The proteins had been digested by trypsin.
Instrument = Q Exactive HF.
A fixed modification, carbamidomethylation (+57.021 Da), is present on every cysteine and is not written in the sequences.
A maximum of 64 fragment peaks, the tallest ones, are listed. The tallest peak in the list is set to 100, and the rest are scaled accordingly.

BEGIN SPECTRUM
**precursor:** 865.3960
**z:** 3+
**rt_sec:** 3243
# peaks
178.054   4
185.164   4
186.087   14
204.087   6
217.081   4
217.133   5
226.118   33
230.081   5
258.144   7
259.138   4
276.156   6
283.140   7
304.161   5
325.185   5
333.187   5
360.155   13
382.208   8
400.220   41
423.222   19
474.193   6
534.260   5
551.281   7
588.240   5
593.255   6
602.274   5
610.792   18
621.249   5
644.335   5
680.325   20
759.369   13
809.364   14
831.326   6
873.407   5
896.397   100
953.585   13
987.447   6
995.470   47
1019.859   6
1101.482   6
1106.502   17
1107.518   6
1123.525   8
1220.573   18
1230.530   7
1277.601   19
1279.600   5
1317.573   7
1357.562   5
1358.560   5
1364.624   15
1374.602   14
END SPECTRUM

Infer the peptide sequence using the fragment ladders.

Precursor: m/z 865.3960; charge: 3+; neutral mass: 2593.166 Da.

From a start of water plus a proton (19.018), the y ions read from the C-terminal end:
y2 276.156: +257.138 = tentatively E + K, or R + T, order unknown
y3 423.222: +147.066 = F
y4 551.281: +128.059 = Q
y5 680.325: +129.044 = E
y6 809.364: +129.039 = E
y7 896.397: +87.033 = S
y8 995.470: +99.073 = V
y9 1123.525: +128.055 = Q
y10 1220.573: +97.048 = P
y11 1277.601: +57.028 = G
y12 1364.624: +87.023 = S
Remainder from the last y ion to MH+: 1229.55 = a gap (residues unknown)

From the N-terminus, the b series, with one proton (1.007) as its origin:
b 400.220: +399.213 = a gap (residues unknown)
b 644.335: +244.115 = tentatively F + P, or L/I + M, order unknown
b 759.369: +115.034 = D
b 873.407: +114.038 = N
b 987.447: +114.040 = N
b 1101.482: +114.035 = N
b 1230.530: +129.048 = E
b 1317.573: +87.043 = S
b 1374.602: +57.029 = G

That gives {399.213}{244.115}DNNNESGPQVSEEQF{257.138}; these steps do not settle the rest.

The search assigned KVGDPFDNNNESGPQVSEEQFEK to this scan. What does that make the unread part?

KVGD accounts for the 399.213 gap (calc. 399.212).
PF accounts for the 244.115 gap (calc. 244.121).
EK accounts for the 257.138 gap (calc. 257.138).
Calculated mass 2593.157 Da; observed 2593.166 Da.

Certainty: 99%
Identified fragments:
m/z 276.16: y2 +EK
m/z 423.22: y3 +F
m/z 551.28: y4 +Q
m/z 680.33: y5 +E
m/z 809.36: y6 +E
m/z 896.40: y7 +S
m/z 995.47: y8 +V
m/z 1123.53: y9 +Q
m/z 1220.57: y10 +P
m/z 610.79: y10++
m/z 1277.60: y11 +G
m/z 1364.62: y12 +S
m/z 400.22: b4
m/z 644.34: b6 +PF
m/z 759.37: b7 +D
m/z 873.41: b8 +N
m/z 987.45: b9 +N
m/z 1101.48: b10 +N
m/z 1230.53: b11 +E
m/z 1317.57: b12 +S
m/z 1374.60: b13 +G
m/z 258.14: y2-H2O
m/z 534.26: y4-NH3
m/z 1106.50: y9-NH3
m/z 602.27: y10-NH3++
m/z 382.21: b4-H2O
m/z 1357.56: b13-NH3
m/z 217.08: internal-ES
m/z 226.12: internal-PQ
m/z 283.14: internal-GPQ
m/z 325.19: internal-PQV
m/z 360.16: internal-DPF
m/z 588.24: internal-PFDNN
m/z 1358.56: b13-NH3 isotope